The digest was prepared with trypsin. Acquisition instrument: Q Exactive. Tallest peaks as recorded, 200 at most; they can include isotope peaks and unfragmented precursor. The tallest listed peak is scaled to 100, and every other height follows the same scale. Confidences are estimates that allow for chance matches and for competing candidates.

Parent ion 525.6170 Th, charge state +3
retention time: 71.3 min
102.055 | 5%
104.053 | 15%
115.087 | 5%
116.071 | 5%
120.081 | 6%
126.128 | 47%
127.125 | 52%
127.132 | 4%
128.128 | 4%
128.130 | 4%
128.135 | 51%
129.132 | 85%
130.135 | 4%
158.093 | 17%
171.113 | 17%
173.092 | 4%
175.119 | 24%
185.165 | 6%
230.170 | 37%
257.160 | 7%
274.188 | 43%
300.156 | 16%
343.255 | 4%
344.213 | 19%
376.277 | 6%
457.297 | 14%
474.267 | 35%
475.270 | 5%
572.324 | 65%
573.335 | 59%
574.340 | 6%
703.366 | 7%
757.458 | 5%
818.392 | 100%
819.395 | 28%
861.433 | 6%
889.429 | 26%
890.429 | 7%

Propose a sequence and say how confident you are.
1. [TMT6plex]-NLDMDAIVAEVR: 99%

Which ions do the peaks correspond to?
102.055 -> immonium E | 104.053 -> immonium M | 126.128 -> tag reporter | 127.125 -> tag reporter | 127.132 -> tag reporter | 128.128 -> tag reporter | 128.130 -> tag reporter | 128.135 -> tag reporter | 129.132 -> tag reporter | 130.135 -> tag reporter | 158.093 -> y1-17 | 171.113 -> int(VA) | 175.119 -> y1 | 230.170 -> whole tag | 257.160 -> y2-17 | 274.188 -> y2 | 300.156 -> int(DAI) | 344.213 -> b1 | 457.297 -> b2 | 474.267 -> y4 | 475.270 -> y4 iso1 | 572.324 -> b3 | 573.335 -> y5 | 574.340 -> y5 iso1 | 703.366 -> b4 | 757.458 -> y7 | 818.392 -> b5 | 819.395 -> b5 iso1 | 861.433 -> a6 | 889.429 -> b6 | 890.429 -> b6 iso1

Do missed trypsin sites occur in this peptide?
None.

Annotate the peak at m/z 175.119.
The signal at m/z 175.119 corresponds to y1, namely the last residue (R), charge 1+.